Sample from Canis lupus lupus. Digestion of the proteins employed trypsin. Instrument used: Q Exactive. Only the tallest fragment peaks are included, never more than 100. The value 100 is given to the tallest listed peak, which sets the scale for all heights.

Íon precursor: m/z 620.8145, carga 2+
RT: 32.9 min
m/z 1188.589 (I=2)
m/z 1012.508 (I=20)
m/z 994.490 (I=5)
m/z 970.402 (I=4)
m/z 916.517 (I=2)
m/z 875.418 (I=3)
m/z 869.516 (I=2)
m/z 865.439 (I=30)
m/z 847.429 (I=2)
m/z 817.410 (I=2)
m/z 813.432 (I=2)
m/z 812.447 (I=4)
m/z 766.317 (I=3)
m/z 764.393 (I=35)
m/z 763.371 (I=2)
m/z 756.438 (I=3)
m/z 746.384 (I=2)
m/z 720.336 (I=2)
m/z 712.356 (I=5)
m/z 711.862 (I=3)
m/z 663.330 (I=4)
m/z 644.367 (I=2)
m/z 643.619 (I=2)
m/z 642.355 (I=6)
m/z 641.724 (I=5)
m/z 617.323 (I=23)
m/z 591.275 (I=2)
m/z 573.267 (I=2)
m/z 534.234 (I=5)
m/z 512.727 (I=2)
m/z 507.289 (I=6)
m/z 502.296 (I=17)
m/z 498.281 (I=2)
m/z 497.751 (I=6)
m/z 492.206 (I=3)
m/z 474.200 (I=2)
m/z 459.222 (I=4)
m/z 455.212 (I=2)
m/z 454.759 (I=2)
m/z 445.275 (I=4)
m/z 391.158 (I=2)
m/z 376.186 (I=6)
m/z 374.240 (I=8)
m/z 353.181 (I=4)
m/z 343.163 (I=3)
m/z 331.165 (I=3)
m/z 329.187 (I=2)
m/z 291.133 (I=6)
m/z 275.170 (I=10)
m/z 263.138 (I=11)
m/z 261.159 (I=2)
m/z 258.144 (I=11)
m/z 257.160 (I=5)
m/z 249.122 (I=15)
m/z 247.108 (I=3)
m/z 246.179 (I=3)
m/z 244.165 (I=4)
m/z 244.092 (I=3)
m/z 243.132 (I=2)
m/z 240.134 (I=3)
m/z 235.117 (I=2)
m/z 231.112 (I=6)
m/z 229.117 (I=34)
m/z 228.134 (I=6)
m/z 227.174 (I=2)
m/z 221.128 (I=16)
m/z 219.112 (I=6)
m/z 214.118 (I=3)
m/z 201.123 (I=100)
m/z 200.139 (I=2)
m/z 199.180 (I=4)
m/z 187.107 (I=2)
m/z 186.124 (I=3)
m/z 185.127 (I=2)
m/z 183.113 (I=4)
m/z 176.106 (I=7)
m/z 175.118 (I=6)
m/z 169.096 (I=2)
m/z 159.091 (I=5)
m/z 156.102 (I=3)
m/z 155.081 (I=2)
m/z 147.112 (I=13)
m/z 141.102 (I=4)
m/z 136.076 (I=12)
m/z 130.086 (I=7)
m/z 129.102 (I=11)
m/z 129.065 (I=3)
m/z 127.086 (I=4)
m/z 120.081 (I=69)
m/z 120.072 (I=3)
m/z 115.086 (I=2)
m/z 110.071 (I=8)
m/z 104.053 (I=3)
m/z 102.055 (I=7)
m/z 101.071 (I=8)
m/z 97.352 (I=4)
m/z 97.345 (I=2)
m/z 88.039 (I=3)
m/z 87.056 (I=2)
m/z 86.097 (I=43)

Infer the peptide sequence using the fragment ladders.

Precursor: m/z 620.8145; charge: 2+; neutral mass: 1239.614 Da.

Take water plus a proton (19.018) as the start and read the y series from the C-terminus:
y1 147.112: +128.094 = K
y2 275.170: +128.058 = Q
y3 374.240: +99.070 = V
y4 445.275: +71.035 = A
y5 502.296: +57.021 = G
y6 617.323: +115.027 = D
y7 764.393: +147.070 = F
y8 865.439: +101.046 = T
y9 1012.508: +147.069 = F
From the last y ion to the intact peptide (MH+): 228.11 = a gap that may be D + L/I, or E + V (this step gives no order)

b ions: N-terminus first, starting mass one proton (1.007):
b2 229.117: +228.110 = a gap that may be D + L/I, or E + V, or M + P (this step gives no order)
b3 376.186: +147.069 = F

Putting the steps together: {228.110}FTFDGAVQK. This is not a full sequence.

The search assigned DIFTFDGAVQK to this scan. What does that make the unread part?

Gap 228.110 -> DI (228.111)
The whole peptide comes to 1239.614 Da, against 1239.614 measured.

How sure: 0.99
Peak identities: 86.10 immonium L/I; 88.04 a1; 101.07 immonium Q; 120.08 immonium F; 129.07 GA internal; 129.10 y1-H2O; 130.09 y1-NH3; 147.11 y1; 200.14 VQ-CO internal; 201.12 a2; 221.13 FT-CO internal; 228.13 VQ internal; 229.12 b2; 231.11 FT-H2O internal; 244.09 DGA internal; 249.12 FT internal; 257.16 y2-H2O; 258.14 y2-NH3; 261.16 IF internal; 275.17 y2; 343.16 DGAV internal; 374.24 y3; 376.19 b3; 391.16 FDGA internal; 445.28 y4; 459.22 b4-H2O; 497.75 y9-H2O²⁺; 502.30 y5; 617.32 y6; 746.38 y7-H2O; 764.39 y7; 847.43 y8-H2O; 865.44 y8; 994.49 y9-H2O; 1012.51 y9